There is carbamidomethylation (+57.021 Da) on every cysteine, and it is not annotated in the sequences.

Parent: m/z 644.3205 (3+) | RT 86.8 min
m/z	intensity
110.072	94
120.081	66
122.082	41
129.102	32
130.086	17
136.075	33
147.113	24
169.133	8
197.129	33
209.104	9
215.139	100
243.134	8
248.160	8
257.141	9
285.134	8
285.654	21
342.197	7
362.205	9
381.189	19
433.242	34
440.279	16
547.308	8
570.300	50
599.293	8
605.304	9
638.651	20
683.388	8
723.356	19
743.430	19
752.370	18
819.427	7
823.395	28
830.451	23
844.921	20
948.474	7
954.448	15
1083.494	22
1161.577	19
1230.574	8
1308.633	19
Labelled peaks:
ion	m/z
y1	147.113
y2	248.160
y3	362.205
y4	433.242
y5	570.300
y5 2+	285.654
y6	683.388
y6 2+	342.197
y7	830.451
y10	1161.577
y11	1308.633
y12 2+	723.356
y15 2+	844.921
b2	243.134
y1-H2O	129.102
y1-NH3	130.086
b6-H2O	605.304
b7-H2O	752.370
b9-H2O	954.448
b10-H2O	1083.494
b11-H2O	1230.574
a2	215.139
precursor-NH3 3+	638.651
int HA	209.104
int HF-CO	257.141
int HF	285.134
int SGVH	381.189
immonium H	110.072
immonium F	120.081
Ranking:
* ELSGVHFAMEFLHANTK, probability 0.99
PTMs: none
Calculated monoisotopic mass: 1929.9407 Da
Protein: glutamate synthase (NADH) (LOC101254281, A0A3Q7FKX4)
Measured neutral mass: 1929.940 Da

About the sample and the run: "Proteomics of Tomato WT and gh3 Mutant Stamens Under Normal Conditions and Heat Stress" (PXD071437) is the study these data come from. This one is from Solanum lycopersicum. The sample: strain: Micro-Tom; material: stamens from 10 mm floral buds. The peptides come from proteins digested with trypsin. Instrument for these spectra: Q Exactive.